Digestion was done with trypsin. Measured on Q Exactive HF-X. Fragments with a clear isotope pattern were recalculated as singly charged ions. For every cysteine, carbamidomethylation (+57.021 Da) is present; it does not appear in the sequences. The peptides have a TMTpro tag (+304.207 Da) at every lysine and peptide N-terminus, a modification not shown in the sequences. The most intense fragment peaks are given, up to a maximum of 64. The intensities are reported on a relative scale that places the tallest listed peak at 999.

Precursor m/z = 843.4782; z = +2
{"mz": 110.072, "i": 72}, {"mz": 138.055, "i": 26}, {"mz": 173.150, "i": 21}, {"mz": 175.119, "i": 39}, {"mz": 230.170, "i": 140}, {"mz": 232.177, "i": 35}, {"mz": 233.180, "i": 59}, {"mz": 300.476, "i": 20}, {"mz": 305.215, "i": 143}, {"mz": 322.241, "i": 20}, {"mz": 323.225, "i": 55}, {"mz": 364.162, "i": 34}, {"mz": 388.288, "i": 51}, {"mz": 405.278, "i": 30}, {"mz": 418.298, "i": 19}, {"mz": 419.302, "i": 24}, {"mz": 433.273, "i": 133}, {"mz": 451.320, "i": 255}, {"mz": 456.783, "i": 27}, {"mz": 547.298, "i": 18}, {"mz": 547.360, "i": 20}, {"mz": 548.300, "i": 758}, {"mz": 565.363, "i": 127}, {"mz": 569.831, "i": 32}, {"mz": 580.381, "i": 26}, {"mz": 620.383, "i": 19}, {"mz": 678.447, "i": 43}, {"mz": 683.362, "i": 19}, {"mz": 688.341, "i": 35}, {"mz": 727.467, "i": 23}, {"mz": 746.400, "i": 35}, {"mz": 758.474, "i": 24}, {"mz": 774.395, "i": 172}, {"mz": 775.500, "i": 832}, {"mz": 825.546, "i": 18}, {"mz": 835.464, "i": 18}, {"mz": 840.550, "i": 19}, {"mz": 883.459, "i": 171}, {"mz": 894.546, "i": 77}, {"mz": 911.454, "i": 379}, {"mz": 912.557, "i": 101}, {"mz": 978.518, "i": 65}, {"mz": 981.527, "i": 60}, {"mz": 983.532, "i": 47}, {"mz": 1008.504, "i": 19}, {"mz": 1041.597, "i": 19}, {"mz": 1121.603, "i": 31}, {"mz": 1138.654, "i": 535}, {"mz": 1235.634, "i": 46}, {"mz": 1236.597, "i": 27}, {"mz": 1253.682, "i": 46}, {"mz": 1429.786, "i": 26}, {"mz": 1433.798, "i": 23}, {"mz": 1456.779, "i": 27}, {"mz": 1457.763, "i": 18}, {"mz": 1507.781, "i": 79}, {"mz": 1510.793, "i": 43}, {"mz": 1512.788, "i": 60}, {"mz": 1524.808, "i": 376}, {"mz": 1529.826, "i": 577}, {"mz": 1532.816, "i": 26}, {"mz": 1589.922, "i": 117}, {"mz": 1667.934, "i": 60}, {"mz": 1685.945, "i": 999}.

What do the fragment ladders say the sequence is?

Precursor (2+) at m/z 843.4782: neutral mass 1684.942 Da.

The y series goes from the C-terminus, and its starting value is water plus a proton (19.018):
y1 451.320: +432.302 = K(+304.21)
y2 565.363: +114.043 = N
y3 678.447: +113.084 = L/I
y4 775.500: +97.053 = P
y5 912.557: +137.057 = H
y6 1041.597: +129.040 = E
y7 1138.654: +97.057 = P
y8 1253.682: +115.028 = D
Between the last y ion and the whole peptide (MH+): 432.27 = Q with the terminal +304.21

Here is the b series, read from the N-terminus and starting from a proton (1.007):
b1 433.273: +432.266 = Q with the terminal +304.21
b2 548.300: +115.027 = D
b4 774.395: +226.095 = a gap that could be E + P
b5 911.454: +137.059 = H
b6 1008.504: +97.050 = P
b8 1235.634: +227.130 = a gap that could be A + R, or L/I + N, or Q + V
Going from the last b ion to the whole peptide (MH+ minus water): 432.30 = K(+304.21)

The peptide QDPEHPLNK is the match, with a theoretical mass of 1684.939 Da. Note that the steps do not separate L from I.

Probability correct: 99%
Labelled peaks:
imm(H): 110.072
cleaved tag: 305.215
internal PEH: 364.162
a1: 405.278
b1: 433.273
y1: 451.320
y5++: 456.783
b2: 548.300
y2: 565.363
y7++: 569.831
y3: 678.447
internal PEHPLN: 688.341
a4: 746.400
y4-NH3: 758.474
b4: 774.395
y4: 775.500
a5: 883.459
b5: 911.454
y5: 912.557
b6: 1008.504
y6: 1041.597
y7: 1138.654
b8: 1235.634
y8: 1253.682
parent: 1685.945